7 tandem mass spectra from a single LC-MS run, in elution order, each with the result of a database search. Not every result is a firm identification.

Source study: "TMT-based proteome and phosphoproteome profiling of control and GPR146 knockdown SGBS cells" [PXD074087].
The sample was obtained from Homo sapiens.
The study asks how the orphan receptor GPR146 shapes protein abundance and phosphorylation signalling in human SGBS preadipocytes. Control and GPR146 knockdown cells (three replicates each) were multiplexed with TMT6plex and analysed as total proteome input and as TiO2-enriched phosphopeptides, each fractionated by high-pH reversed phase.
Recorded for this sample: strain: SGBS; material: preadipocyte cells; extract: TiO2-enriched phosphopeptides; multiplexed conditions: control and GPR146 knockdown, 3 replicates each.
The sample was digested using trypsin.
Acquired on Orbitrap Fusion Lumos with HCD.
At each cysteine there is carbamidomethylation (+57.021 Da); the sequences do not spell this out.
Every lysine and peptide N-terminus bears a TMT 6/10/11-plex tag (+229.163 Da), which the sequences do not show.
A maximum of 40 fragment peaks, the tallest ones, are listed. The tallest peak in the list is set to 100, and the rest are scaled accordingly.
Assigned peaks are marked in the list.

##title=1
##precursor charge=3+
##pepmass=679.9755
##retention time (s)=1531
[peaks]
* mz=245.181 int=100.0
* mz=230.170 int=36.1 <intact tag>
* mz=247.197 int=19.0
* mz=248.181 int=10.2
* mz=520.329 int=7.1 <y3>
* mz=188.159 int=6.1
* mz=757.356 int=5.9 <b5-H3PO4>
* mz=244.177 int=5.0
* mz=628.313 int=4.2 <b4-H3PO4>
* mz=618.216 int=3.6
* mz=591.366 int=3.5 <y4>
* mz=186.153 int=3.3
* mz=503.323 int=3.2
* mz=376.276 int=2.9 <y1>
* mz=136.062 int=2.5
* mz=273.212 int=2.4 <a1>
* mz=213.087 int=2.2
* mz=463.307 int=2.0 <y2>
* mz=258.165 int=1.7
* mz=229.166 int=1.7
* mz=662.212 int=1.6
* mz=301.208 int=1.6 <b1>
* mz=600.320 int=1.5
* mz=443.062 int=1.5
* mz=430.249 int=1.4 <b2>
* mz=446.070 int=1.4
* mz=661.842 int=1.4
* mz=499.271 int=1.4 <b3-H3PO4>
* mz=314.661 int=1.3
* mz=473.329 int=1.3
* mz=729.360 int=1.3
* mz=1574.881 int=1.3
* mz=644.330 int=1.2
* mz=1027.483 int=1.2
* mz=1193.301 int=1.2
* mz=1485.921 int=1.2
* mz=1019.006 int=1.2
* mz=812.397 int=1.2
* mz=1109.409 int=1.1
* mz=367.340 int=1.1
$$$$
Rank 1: AES(+79.97)EEM(+15.99)ETSQAGSK
Reliability: probable

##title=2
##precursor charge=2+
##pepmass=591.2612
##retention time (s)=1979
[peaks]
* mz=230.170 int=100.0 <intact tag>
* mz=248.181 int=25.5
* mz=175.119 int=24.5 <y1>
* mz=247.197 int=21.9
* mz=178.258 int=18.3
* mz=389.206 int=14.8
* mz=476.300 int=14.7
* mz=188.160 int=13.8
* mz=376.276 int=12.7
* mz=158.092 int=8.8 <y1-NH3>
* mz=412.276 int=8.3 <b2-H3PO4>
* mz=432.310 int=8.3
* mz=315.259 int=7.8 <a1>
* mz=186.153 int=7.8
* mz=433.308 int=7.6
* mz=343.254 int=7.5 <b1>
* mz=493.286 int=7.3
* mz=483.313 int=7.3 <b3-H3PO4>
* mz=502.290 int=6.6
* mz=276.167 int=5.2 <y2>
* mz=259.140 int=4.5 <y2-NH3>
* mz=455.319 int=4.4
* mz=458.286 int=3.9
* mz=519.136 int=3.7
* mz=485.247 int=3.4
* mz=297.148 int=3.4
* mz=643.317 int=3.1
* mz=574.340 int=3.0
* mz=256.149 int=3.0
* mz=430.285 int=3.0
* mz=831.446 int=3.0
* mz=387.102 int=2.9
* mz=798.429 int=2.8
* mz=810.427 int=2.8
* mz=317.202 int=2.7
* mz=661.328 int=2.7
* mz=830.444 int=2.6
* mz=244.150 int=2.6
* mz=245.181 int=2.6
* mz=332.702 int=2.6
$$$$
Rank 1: IS(+79.97)AS(+79.97)SATR
Reliability: possible
Close rivals: IS(+79.97)ASS(+79.97)ATR (unlikely); ISAS(+79.97)S(+79.97)ATR (unlikely)
The doubt is over which residue is modified.

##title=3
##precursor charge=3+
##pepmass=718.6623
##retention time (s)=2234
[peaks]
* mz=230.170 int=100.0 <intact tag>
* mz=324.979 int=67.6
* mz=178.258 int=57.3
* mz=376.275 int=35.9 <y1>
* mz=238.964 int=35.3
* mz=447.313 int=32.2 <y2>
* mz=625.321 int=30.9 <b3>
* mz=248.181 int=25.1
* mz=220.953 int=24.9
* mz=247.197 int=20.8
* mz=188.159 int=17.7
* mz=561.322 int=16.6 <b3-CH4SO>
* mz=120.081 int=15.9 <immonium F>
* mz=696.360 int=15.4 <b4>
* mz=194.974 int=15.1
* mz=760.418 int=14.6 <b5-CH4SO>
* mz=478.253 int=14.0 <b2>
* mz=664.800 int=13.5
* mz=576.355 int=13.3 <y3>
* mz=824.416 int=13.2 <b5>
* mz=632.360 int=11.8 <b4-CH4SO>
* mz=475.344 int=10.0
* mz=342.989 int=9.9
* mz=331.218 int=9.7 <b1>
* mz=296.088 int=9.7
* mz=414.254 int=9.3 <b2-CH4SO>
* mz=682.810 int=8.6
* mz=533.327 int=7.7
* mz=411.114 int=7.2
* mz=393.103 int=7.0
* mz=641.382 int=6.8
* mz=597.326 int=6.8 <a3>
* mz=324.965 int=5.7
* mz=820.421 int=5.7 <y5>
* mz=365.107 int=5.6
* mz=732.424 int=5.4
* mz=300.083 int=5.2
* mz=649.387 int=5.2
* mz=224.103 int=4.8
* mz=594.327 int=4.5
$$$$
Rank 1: TM(+15.99)FAQVES(+79.97)DDEEAK
Reliability: confident

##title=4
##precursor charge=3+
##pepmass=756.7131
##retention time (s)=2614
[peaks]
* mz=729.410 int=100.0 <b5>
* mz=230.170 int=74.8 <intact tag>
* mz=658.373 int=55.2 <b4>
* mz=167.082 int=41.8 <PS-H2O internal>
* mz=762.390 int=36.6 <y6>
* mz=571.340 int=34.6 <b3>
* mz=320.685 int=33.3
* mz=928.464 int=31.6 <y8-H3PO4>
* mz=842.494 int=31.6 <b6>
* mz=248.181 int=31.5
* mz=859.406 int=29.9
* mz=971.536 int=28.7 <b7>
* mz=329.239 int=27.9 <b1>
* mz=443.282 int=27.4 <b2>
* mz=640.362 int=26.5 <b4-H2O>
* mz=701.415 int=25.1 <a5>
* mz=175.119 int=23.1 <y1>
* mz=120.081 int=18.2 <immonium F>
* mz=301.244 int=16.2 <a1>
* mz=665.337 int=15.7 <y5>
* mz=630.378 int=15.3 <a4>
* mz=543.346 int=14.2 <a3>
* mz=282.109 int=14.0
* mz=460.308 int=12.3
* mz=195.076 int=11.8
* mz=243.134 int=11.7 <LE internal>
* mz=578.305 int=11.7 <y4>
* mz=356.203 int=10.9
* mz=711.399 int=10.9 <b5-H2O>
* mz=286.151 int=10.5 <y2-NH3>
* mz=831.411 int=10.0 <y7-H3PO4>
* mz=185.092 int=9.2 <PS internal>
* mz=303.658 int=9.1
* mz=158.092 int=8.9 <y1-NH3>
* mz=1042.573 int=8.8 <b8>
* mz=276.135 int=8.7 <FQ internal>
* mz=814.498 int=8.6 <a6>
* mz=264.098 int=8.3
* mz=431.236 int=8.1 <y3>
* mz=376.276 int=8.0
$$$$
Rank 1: VNQSALEAVTPS(+79.97)PSFQQR
Reliability: probable

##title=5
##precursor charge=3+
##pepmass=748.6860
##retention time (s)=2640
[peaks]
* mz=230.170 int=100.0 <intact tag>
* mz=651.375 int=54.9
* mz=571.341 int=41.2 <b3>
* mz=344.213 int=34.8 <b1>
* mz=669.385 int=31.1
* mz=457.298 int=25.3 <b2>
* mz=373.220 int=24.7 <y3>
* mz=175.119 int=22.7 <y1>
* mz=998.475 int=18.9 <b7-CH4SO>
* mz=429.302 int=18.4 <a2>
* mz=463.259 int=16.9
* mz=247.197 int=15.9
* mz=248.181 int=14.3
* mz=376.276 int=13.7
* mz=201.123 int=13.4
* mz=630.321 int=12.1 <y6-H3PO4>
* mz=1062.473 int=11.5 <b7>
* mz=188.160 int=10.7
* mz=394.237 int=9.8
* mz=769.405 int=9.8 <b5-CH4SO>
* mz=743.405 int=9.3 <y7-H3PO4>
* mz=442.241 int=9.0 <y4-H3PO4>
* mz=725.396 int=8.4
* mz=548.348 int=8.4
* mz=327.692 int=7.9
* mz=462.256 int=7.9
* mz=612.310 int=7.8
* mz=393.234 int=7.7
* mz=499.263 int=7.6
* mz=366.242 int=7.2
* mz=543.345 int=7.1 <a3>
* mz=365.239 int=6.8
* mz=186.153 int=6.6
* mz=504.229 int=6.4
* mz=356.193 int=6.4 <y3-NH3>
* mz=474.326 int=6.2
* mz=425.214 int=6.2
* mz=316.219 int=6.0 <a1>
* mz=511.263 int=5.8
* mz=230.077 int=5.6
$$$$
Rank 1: NINM(+15.99)DNDLEVLTSS(+79.97)PTR
Reliability: probable

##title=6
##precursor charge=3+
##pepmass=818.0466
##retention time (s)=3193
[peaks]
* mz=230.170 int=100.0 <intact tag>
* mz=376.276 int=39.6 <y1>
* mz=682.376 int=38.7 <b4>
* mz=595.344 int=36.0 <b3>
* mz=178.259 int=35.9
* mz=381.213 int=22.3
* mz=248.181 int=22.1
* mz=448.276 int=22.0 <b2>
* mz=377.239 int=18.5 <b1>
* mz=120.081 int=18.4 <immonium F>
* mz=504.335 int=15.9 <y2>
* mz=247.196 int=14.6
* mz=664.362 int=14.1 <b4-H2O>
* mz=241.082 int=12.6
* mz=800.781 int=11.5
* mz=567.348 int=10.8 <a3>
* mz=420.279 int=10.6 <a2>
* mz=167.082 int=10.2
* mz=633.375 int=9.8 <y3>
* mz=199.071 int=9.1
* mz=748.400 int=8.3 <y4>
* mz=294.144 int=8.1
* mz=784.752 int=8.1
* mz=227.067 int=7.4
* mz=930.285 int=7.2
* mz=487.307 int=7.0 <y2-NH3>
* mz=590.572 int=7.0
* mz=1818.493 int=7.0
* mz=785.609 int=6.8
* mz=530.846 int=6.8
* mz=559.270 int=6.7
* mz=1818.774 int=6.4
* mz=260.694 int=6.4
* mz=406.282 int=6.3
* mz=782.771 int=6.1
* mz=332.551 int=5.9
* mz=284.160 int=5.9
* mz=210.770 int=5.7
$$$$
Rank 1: FAFSPLS(+79.97)EEEEEDEQK
Reliability: likely
Close rivals: FAFS(+79.97)PLSEEEEEDEQK (unlikely)
The doubt is over which residue is modified.

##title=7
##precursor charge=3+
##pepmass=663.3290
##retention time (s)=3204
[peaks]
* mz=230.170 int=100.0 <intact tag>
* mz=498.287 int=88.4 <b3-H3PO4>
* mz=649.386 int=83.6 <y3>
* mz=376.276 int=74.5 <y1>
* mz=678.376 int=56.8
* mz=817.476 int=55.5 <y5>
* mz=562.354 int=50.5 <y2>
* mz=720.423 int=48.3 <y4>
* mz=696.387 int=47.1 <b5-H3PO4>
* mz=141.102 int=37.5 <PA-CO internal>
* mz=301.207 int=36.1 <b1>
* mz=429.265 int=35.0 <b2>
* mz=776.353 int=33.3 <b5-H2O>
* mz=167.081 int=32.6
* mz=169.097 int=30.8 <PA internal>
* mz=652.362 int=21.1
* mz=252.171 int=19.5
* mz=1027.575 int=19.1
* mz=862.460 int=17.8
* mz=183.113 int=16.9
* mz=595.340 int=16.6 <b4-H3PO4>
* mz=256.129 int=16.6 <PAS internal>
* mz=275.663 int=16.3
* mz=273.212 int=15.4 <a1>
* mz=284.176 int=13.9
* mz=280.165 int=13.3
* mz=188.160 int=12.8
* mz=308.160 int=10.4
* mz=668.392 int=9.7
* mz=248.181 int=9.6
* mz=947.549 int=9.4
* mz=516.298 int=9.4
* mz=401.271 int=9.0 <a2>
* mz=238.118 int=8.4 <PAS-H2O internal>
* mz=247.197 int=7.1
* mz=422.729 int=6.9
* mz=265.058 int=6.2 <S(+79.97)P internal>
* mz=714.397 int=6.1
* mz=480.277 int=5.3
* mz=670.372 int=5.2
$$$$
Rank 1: AQS(+79.97)PTPS(+79.97)LPASWK
Reliability: likely
Close rivals: AQSPT(+79.97)PS(+79.97)LPASWK (unlikely); AQS(+79.97)PT(+79.97)PSLPASWK (unlikely)
The doubt is over which residue is modified.